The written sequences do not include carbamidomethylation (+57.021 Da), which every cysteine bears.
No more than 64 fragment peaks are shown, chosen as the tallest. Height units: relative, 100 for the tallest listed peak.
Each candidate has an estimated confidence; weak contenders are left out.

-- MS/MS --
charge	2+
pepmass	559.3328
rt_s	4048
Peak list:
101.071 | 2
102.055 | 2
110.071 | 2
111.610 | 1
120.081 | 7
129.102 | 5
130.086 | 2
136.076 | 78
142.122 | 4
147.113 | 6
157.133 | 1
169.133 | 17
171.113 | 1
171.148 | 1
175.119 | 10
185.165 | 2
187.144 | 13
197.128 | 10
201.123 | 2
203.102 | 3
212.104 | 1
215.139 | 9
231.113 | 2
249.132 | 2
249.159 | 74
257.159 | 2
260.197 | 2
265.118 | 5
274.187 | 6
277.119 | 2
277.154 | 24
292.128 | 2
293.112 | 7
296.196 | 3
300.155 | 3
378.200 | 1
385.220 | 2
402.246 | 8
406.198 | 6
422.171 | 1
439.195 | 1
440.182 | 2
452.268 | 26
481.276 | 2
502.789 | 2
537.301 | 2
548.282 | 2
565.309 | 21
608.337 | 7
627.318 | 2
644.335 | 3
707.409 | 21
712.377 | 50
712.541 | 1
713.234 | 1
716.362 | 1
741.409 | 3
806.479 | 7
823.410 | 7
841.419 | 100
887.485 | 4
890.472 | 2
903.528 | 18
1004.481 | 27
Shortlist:
* ITPVVANYLK [99%]
Chemical formula: C53H88N12O14; Calculated mass: 1116.6543 Da; Intensity explained: 33%; Stretches of unproven order: N7-Y8
Assignments:
mz,ion
129.102,y1-H2O+
130.086,y1-NH3+
136.076,imm. Y
147.113,y1+
187.144,a2+
197.128,b2-H2O+
215.139,b2+
260.197,y2+
296.196,internal-PVV
452.268,y8++
481.276,internal-PVVAN
502.789,y9++
537.301,y4+
608.337,y5+
644.335,internal-PVVANY
707.409,y6+
806.479,y7+
903.528,y8+

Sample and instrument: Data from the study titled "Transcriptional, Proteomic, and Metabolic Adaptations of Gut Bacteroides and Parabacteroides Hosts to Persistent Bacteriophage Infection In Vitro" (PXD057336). Enzyme used for proteolysis: trypsin. Peptides were fragmented with HCD and the spectra were recorded on Orbitrap Exploris 480.